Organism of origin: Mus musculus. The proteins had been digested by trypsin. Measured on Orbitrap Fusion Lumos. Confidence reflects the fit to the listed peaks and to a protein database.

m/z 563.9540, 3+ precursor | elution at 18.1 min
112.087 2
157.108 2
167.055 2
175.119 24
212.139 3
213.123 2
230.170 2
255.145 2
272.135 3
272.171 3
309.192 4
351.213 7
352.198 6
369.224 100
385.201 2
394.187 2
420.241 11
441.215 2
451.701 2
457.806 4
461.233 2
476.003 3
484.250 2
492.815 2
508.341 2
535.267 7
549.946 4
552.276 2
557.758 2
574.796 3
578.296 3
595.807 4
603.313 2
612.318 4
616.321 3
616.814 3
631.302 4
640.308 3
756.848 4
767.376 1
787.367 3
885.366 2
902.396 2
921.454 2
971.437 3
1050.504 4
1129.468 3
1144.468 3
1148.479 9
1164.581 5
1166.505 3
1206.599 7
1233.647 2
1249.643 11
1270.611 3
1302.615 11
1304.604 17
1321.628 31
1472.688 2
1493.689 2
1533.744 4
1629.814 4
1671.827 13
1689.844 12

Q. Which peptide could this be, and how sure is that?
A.
- (tmtpro)-DDRTEERDPPR 99%

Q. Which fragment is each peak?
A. immonium R-NH3 (112.087), y1-H2O (157.108), y1 (175.119), y2-NH3 (255.145), DR internal (272.135), y2 (272.171), y3-H2O (351.213), y3-NH3 (352.198), y3 (369.224), y6^2 (385.201), b1 (420.241), b5^2 (461.233), y4 (484.250), b2 (535.267), y9^2 (578.296), b5 (921.454), b6 (1050.504), b7 (1206.599), y10 (1270.611), b8-NH3 (1304.604), b8 (1321.628), prec (1689.844)

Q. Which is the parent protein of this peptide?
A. Eukaryotic translation initiation factor 3 subunit A (Eif3a, P23116), residues 1282 to 1292.

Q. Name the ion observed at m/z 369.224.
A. For m/z 369.224, the assignment is y3: the last 3 residues (PPR), charge 1+.

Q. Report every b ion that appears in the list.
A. b1, b2, b5, b6, b7 and b8.